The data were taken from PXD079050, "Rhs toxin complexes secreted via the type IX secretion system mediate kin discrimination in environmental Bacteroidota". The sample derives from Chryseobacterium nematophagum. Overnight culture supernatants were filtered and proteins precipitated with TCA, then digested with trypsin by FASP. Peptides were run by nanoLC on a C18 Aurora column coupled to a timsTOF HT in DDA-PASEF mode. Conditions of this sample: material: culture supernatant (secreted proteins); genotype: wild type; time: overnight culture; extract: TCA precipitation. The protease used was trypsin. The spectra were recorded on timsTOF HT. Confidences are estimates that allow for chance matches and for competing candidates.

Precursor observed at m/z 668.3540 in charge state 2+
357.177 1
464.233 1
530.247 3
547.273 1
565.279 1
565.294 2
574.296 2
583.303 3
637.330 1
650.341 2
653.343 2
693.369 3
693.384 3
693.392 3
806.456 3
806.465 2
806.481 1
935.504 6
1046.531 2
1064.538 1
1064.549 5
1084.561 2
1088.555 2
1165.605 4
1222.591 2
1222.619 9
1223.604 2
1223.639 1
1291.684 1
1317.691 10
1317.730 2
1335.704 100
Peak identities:
ion	m/z
y4	464.233
y5	565.279
y6	693.384
y7	806.465
y8	935.504
y9	1064.549
y10	1165.605
y10 2+	583.303
y11	1222.619
b5	530.247
b10	1088.555
y5-H2O	547.273
y9-H2O	1046.531
y10-H2O 2+	574.296
prec	1335.704
Proposed peptide: LGTEEIKTSETK 0.99
Molecular formula: C56H98N14O23
Theoretical neutral mass: 1334.6929 Da
Precursor error: +0.4 ppm
Backbone bonds with an ion: 9 of 11
From protein: T9SS C-terminal target domain-containing protein (D1632_01190, A0A3M7LDK6)
Protein positions: 767-778
Organism: Chryseobacterium nematophagum
Neutral mass: 1334.693 Da